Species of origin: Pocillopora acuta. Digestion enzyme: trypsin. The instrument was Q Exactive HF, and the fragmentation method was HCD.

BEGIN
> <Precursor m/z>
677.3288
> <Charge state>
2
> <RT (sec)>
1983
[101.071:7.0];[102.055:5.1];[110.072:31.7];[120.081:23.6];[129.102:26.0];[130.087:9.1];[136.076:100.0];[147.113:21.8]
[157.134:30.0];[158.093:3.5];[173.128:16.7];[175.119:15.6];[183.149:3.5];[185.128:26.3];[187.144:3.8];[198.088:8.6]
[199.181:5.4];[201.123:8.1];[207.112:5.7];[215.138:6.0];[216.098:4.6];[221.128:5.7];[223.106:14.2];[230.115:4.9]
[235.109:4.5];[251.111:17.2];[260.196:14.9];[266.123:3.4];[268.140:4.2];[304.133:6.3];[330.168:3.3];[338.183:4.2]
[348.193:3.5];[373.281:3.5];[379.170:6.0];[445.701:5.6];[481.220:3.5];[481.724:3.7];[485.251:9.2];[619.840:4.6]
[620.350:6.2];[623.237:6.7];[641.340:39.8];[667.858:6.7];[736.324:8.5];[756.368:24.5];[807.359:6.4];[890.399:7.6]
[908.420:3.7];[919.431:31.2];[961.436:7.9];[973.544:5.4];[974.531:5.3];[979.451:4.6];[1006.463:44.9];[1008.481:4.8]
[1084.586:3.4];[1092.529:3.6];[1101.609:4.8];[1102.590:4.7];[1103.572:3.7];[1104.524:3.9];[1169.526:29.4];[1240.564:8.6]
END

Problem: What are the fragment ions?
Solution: 120.081 is immonium F, 136.076 is immonium Y, 157.134 is a2, 158.093 is y1-NH3, 175.119 is y1, 185.128 is b2, 207.112 is int(AY-CO), 235.109 is int(AY), 338.183 is y2, 348.193 is b3, 485.251 is y3, 641.340 is y5, 756.368 is y6, 919.431 is y7, 1006.463 is y8, 1169.526 is y9, 1240.564 is y10

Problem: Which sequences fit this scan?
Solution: LAYSYDGVFYR
Posterior probability: 99%